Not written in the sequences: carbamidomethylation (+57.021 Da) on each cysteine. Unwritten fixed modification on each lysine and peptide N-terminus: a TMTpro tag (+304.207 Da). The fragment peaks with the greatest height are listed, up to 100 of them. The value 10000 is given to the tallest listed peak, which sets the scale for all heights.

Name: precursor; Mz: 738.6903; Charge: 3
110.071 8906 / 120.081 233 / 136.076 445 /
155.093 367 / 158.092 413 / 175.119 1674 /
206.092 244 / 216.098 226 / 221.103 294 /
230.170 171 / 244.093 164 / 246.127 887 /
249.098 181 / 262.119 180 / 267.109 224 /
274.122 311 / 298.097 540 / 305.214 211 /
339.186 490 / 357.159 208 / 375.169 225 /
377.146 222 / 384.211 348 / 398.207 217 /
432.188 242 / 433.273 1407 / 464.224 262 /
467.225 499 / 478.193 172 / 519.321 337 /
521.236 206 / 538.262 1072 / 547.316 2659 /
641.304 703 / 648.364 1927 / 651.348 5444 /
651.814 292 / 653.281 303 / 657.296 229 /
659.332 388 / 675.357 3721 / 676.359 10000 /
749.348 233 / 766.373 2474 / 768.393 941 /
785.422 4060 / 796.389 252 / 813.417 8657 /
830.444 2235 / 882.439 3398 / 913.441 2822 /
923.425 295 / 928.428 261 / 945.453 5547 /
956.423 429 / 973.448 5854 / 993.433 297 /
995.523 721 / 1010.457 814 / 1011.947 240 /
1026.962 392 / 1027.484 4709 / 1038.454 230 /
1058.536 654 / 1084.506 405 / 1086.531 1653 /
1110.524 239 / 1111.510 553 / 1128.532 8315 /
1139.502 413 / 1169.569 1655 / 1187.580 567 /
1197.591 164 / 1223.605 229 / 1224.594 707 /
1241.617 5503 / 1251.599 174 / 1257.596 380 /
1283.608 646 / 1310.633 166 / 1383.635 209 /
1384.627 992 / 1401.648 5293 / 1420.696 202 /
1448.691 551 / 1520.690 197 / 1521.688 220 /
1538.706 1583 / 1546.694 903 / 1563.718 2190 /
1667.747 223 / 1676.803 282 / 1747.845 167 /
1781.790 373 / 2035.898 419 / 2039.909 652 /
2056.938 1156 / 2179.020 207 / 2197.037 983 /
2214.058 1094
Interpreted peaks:
- y1 +R, 175.12
- y3 +EY, 467.23
- y4 +A, 538.26
- y5 +L, 651.35
- y6 +D, 766.37
- y7 +F, 913.44
- y8 +N, 1027.48
- y9 +T, 1128.53
- y10 +L, 1241.62
- y11 +C, 1401.65
- y12 +H, 1538.71
- y13 +E, 1667.75
- y14 +N, 1781.79
- b1 +Q, 433.27
- b2 +N, 547.32
- b3 +E, 676.36
- b4 +H, 813.42
- b5 +C, 973.45
- b6 +L, 1086.53
- b7 +T, 1187.58
- b9 +NF, 1448.69
- b10 +D, 1563.72
- b11 +L, 1676.80
- b12 +A, 1747.85
- y1-NH3, 158.09
- y4-NH3, 521.24
- y6-NH3, 749.35
- y8-NH3, 1010.46
- y9-H2O, 1110.52
- y9-NH3, 1111.51
- y10-H2O, 1223.61
- y10-NH3, 1224.59
- y11-H2O, 1383.64
- y11-NH3, 1384.63
- y12-H2O, 1520.69
- y12-NH3, 1521.69
- b3-NH3, 659.33
- b4-NH3, 796.39
- b4-H2O++, 398.21
- b5-NH3, 956.42
- b7-H2O, 1169.57
- b8-H2O, 1283.61
- b10-NH3, 1546.69
- a2, 519.32
- a3, 648.36
- a4, 785.42
- a5, 945.45
- a6, 1058.54
- a9, 1420.70
- precursor, 2214.06
- internal TN, 216.10
- internal NE, 244.09
- internal CL-CO, 246.13
- internal EH-H2O, 249.10
- internal NF, 262.12
- internal EH, 267.11
- internal CL, 274.12
- internal HC, 298.10
- internal CLT-H2O, 357.16
- internal CLT, 375.17
- internal NFD, 377.15
- internal TNFD, 478.19
- imm H, 110.07
- imm F, 120.08
- imm Y, 136.08
- whole tag, 305.21
Top candidate: QNEHCLTNFDLAEYR (prob. 99%)
Mods: only the fixed ones
Chemical formula: C89[13C]7H145N25[15N]2O31S
Calculated monoisotopic mass: 2213.0496 Da
Matched intensity: 84%
Bond coverage: 13 of 14
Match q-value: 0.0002
Taxon: Rattus norvegicus
Neutral mass: 2213.049 Da
Residues whose order the peaks leave open: E13-Y14

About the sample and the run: The sample originates from Rattus norvegicus. Sample conditions: material: hippocampus; time: aged (70 weeks old at start); tmt mix: ethanol gavage and water gavage rats; fraction: 16. Proteolysis was carried out with trypsin. Spectra were acquired on Q Exactive HF.